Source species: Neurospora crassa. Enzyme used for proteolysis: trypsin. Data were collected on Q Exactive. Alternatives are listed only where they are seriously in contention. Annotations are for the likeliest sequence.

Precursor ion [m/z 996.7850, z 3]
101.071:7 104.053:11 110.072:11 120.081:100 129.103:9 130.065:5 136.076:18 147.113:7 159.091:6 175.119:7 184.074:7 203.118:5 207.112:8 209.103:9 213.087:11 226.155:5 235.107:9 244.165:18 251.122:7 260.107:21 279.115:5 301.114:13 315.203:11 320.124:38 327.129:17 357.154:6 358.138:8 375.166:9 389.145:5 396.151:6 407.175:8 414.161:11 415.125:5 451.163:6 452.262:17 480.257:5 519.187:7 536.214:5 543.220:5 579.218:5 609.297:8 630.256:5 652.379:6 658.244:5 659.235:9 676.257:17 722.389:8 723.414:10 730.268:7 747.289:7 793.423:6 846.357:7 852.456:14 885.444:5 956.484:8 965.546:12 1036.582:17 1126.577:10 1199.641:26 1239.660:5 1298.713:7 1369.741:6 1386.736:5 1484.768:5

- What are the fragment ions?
  imm. Q 101.071
imm. M 104.053
imm. H 110.072
imm. F 120.081
y1-H2O 129.103
imm. Y 136.076
y1 147.113
int SF-CO 207.112
int HA 209.103
int PD 213.087
y2-H2O 226.155
int SF 235.107
y2 244.165
int FM-CO 251.122
int MQ 260.107
int FM 279.115
y3 315.203
b3 320.124
int PDN 327.129
int FMQ 407.175
int PDNS 414.161
b4 451.163
y4 452.262
b5 579.218
y6 652.379
int PDNSFD 676.257
y7 723.414
y8 852.456
y9 965.546
y10 1036.582
y11 1199.641
y12 1298.713
y13 1369.741
y14 1484.768

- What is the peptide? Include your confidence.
  GDFMQMSFPDNSFDAVYAIEATVHAPK
Probability: 99%
Alternatives: nothing close

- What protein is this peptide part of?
  Sterol 24-C-methyltransferase erg-4 (erg-4, Q9P3R1), residues 185 to 211.